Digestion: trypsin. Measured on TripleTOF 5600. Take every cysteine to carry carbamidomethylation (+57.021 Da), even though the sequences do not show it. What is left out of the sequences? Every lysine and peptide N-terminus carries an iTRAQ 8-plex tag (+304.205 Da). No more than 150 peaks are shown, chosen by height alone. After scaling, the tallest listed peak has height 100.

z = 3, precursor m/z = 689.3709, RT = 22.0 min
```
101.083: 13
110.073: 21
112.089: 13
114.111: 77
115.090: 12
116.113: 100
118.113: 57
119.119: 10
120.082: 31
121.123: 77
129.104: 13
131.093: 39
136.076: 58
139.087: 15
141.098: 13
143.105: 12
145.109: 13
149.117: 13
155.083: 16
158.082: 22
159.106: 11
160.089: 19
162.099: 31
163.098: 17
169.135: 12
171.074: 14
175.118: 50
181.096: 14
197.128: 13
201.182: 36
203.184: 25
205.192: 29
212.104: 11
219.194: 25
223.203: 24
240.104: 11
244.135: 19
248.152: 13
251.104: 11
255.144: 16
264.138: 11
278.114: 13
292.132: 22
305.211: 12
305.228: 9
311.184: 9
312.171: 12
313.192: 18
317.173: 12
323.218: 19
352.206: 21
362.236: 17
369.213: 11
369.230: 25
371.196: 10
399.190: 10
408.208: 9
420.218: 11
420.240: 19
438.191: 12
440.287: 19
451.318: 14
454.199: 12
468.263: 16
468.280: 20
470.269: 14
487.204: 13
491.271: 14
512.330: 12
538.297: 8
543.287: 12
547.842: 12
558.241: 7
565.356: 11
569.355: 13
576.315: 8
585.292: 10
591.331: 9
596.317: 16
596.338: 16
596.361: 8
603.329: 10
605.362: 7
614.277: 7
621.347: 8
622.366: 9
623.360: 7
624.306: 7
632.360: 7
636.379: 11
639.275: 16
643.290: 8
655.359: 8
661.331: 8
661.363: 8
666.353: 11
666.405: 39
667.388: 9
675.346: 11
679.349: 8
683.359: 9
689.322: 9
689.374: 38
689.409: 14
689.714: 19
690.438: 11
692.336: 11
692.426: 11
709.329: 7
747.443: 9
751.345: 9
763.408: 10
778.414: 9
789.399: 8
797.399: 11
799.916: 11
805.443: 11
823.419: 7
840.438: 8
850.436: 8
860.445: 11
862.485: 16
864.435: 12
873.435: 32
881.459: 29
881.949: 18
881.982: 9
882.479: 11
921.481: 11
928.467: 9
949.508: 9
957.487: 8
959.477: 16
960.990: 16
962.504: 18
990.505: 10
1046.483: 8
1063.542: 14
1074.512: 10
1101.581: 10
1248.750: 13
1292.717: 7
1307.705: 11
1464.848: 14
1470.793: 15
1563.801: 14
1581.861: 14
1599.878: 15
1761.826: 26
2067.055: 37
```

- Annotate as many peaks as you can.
  114.111 = tag reporter | 116.113 = tag reporter | 118.113 = tag reporter | 119.119 = tag reporter | 136.076 = imm(Y) | 175.118 = y1 | 255.144 = y2-NH3 | 278.114 = internal YGG | 305.211 = tag ion | 311.184 = internal GRP | 369.230 = y3 | 440.287 = a1 | 468.280 = b1 | 470.269 = y4 | 596.338 = b2 | 666.405 = y6 | 683.359 = precursor-H2O+++ | 689.374 = precursor+++ | 689.714 = precursor+++ M+1 | 799.916 = y15++ | 840.438 = b13-H2O++ | 862.485 = y8-NH3 | 873.435 = b5 | 949.508 = y9-NH3 | 1307.705 = y13 | 1470.793 = y14

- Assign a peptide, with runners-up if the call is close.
  YQYGGLNSGRPVTPPR
Certainty: almost certain, 99%

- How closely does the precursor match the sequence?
  Against the calculated m/z of 689.3743, the error is -5.0 ppm.